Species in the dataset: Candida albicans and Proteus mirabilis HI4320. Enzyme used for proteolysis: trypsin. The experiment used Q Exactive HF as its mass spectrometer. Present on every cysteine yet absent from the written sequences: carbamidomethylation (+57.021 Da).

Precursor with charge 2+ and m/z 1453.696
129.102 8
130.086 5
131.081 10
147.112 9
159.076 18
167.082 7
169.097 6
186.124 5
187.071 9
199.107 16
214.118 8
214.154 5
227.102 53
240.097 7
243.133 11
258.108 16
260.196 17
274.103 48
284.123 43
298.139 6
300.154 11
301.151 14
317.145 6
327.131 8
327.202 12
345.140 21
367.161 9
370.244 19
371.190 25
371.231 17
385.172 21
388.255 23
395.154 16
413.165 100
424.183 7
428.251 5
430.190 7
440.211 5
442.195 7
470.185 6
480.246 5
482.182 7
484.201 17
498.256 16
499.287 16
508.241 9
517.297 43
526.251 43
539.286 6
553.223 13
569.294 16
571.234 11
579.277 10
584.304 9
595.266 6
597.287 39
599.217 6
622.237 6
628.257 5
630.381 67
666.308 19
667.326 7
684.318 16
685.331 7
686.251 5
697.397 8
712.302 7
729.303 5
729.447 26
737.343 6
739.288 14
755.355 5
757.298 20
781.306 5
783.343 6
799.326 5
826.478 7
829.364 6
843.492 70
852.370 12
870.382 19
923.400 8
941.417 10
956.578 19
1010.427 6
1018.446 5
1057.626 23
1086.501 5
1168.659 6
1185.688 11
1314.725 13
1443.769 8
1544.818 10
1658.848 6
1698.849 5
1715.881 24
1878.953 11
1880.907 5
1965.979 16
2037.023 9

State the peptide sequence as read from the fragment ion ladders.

Taking the precursor at m/z 1453.696 with its charge of 2+, we get a neutral mass of 2905.377 Da.

y ladder as read from the C-terminus, with water plus a proton (19.018) as the base:
y1 147.112: +128.094 = K
y2 260.196: +113.084 = L/I
y3 388.255: +128.059 = Q
y4 517.297: +129.042 = E
y5 630.381: +113.084 = L/I
y6 729.447: +99.066 = V
y7 843.492: +114.045 = N
y8 956.578: +113.086 = L/I
y9 1057.626: +101.048 = T
y10 1185.688: +128.062 = Q
y11 1314.725: +129.037 = E
y12 1443.769: +129.044 = E
y13 1544.818: +101.049 = T
y14 1658.848: +114.030 = N
y15 1715.881: +57.033 = G
y16 1878.953: +163.072 = Y
y17 1965.979: +87.026 = S
y18 2037.023: +71.044 = A
Mass difference, last y ion to MH+: 869.36 = residues left unassigned

b series, reading in from the N-terminus, initial value a proton (1.007):
b2 159.076: +158.069 = a gap consistent with A + S, or G + T
b3 274.103: +115.027 = D
b4 345.140: +71.037 = A
b5 442.195: +97.055 = P
b6 571.234: +129.039 = E
b7 628.257: +57.023 = G
b8 757.298: +129.041 = E
b9 870.382: +113.084 = L/I
b10 941.417: +71.035 = A

From these steps alone: [158.069]DAPEGELASYGNTEEQTLNVLEQLK. L = Leu or Ile.

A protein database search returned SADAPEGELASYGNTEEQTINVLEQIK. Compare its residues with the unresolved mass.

SA accounts for the 158.069 gap (calc. 158.069).
Peptide mass: 2905.383 Da (calculated).

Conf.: 99%
Labelled peaks: 129.102 y(1)-18; 130.086 y(1)-17; 131.081 a(2); 147.112 y(1); 159.076 b(2); 169.097 internal-AP; 186.124 internal-NV-28; 187.071 internal-AD; 199.107 internal-PE-28; 214.118 internal-NV; 227.102 internal-PE; 240.097 internal-EQ-18; 243.133 internal-EL; 258.108 internal-EQ; 260.196 y(2); 274.103 b(3); 284.123 internal-DAP; 298.139 internal-APE; 300.154 internal-GEL; 317.145 a(4); 327.131 b(4)-18; 327.202 internal-INV; 345.140 b(4); 370.244 y(3)-18; 371.190 internal-LEQ; 371.231 y(3)-17; 388.255 y(3); 413.165 internal-DAPE; 424.183 b(5)-18; 428.251 internal-TINV; 442.195 b(5); 499.287 y(4)-18; 517.297 y(4); 526.251 internal-PEGEL; 553.223 b(6)-18; 571.234 b(6); 597.287 internal-PEGELA; 628.257 b(7); 630.381 y(5); 729.303 a(8); 729.447 y(6); 739.288 b(8)-18; 757.298 b(8); 843.492 y(7); 852.370 b(9)-18; 870.382 b(9); 923.400 b(10)-18; 941.417 b(10); 956.578 y(8); 1010.427 b(11)-18; 1057.626 y(9); 1168.659 y(10)-17; 1185.688 y(10); 1314.725 y(11); 1443.769 y(12); 1544.818 y(13); 1658.848 y(14); 1698.849 y(15)-17; 1715.881 y(15); 1878.953 y(16); 1965.979 y(17); 2037.023 y(18)